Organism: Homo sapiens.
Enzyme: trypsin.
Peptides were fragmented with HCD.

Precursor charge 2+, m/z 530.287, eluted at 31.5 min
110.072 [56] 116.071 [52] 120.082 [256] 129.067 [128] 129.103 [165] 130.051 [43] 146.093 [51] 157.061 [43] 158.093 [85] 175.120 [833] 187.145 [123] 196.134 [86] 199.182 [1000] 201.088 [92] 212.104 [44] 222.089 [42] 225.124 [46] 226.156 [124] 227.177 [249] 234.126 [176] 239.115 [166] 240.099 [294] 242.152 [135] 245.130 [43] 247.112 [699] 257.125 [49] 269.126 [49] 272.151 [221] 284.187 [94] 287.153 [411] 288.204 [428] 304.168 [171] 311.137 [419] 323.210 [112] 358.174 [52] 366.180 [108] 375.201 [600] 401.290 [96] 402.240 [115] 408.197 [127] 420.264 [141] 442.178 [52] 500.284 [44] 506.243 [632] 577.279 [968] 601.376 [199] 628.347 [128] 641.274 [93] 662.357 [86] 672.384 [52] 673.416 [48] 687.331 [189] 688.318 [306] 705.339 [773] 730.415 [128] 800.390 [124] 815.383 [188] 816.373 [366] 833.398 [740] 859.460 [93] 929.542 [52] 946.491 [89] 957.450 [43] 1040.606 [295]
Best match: LLQQAMAER - very high, 99%
Modifications: none | Elemental formula: C44H78N14O14S | Matched intensity: 54% | Cleavages seen: 7 of 8 | Species: Homo sapiens | Neutral mass: 1058.559 Da | Order not fixed by the main ion series: A7-E8
Fragment ions: 158.093 = y1-NH3; 175.120 = y1; 199.182 = a2; 201.088 = int. AE; 227.177 = b2; 242.152 = int. LQ; 257.125 = int. QQ; 358.174 = y3-NH3; 375.201 = y3; 408.197 = y7-H2O^2; 506.243 = y4; 577.279 = y5; 687.331 = y6-H2O; 688.318 = y6-NH3; 705.339 = y6; 815.383 = y7-H2O; 816.373 = y7-NH3; 833.398 = y7; 946.491 = y8